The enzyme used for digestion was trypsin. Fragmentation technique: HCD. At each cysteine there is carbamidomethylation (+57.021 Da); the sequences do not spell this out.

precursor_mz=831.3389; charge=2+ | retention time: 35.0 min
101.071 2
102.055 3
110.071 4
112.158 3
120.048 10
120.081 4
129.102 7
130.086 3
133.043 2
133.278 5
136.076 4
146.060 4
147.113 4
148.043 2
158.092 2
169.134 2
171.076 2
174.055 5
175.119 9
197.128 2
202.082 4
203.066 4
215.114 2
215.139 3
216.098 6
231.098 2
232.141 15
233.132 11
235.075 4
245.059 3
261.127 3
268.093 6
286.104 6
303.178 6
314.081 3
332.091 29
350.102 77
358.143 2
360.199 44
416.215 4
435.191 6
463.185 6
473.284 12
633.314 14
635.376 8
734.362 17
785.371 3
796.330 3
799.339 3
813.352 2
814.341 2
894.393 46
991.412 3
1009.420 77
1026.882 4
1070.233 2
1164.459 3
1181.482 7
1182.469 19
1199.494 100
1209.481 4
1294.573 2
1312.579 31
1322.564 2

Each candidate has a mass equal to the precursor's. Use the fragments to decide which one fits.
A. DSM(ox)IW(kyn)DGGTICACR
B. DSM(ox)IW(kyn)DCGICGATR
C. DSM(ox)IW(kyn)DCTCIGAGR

Candidate C. The counts of b and y ions that match are 8 for A, 9 for B and 14 for C.

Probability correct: 90%
Identified fragments:
133.04  C(cam) immonium
158.09  y1-NH3
175.12  y1
203.07  b2
215.11  y2-NH3
232.14  y2
233.13  int M(ox)I-CO
235.08  int SM(ox)
261.13  int M(ox)I
286.10  b3-CH4SO
303.18  y3
332.09  b3-H2O
350.10  b3
360.20  y4
435.19  a4
463.19  b4
473.28  y5
633.31  y6
734.36  y7
799.34  precursor-CH4SO++
894.39  y8
991.41  y9-H2O
1009.42  y9
1181.48  y10-H2O
1182.47  y10-NH3
1199.49  y10
1294.57  y11-H2O
1312.58  y11